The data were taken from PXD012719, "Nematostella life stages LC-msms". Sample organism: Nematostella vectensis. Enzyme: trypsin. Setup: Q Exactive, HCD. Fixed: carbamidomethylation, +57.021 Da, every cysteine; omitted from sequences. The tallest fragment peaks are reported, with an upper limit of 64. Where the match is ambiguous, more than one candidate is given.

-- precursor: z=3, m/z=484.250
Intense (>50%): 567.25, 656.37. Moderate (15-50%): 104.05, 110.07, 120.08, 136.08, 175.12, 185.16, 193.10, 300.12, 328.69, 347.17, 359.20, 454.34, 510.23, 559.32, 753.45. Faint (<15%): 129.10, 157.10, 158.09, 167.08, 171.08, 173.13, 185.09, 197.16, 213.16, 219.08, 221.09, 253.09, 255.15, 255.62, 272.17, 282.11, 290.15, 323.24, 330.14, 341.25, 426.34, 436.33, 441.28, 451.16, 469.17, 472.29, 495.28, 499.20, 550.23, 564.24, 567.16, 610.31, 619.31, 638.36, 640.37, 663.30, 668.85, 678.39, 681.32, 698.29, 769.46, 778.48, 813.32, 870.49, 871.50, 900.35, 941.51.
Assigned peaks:
175.12 y1 +R
290.15 y2 +D
347.17 y3 +G
510.23 y4 +Y
255.62 y4^2
567.25 y5 +G
698.29 y6 +M
813.32 y7 +D
900.35 y8 +S
499.20 y9^2 +P
341.25 b3 +KLV
454.34 b4 +I
753.45 b7 +PSD
941.51 b9 +MG
158.09 y1-NH3
330.14 y3-NH3
550.23 y5-NH3
323.24 b3-H2O
436.33 b4-H2O
426.34 a4
157.10 int(PS-CO)
167.08 int(PS-H2O)
185.09 int(PS)
185.16 int(LV-CO)
193.10 int(GY-CO)
213.16 int(LV)
221.09 int(GY)
282.11 int(PSD-H2O)
300.12 int(PSD)
104.05 Imm-M
136.08 Imm-Y
Proposed peptide: KLVIPSDMGYGDR
Posterior probability: 0.99
Mods: none
Formula: C63H103N17O20S
Calculated mass: 1449.7286 Da
Cleavages seen: 10 of 12
Taxon: Nematostella vectensis
Precursor neutral mass: 1449.728 Da
Order not fixed by the main ion series: K1-V3